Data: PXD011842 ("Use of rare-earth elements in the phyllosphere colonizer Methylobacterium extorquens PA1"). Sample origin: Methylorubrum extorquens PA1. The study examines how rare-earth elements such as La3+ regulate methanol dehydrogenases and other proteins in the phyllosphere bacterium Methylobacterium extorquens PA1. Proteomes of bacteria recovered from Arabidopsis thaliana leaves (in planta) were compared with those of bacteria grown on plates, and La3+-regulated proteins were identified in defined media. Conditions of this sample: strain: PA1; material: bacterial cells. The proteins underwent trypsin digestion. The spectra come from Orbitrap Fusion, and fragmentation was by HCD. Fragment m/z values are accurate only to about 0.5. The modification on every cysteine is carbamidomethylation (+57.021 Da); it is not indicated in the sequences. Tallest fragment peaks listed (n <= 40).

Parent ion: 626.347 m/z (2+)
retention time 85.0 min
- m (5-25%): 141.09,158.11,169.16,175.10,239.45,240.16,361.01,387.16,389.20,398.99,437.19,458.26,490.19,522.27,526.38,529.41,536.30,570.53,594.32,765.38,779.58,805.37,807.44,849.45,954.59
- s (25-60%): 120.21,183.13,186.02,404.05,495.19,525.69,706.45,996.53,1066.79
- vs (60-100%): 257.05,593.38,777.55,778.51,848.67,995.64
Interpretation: NAAFAALGFLTR 99%
Mods: none
Theoretical neutral mass: 1250.6772 Da
Matched intensity: 65%
Bond coverage: 9 of 11
Stretches of unproven order: N1-A2, L10-T11
Fragment assignments: y5 (593.38), y8 (848.67), y9 (995.64), b3 (257.05), y7 (777.55), y6 (706.45), b2 (186.02), y9 isotope (996.53), b4 (404.05), y10 (1066.79), immonium F (120.21), a2 or y1-NH3 (158.11), b5-NH3 (458.26), y3 (389.20), b6-NH3 (529.41), y4 (536.30), y5 isotope (594.32), b4-NH3 (387.16), b2-NH3 (169.16), y1 (175.10), b3-NH3 (240.16)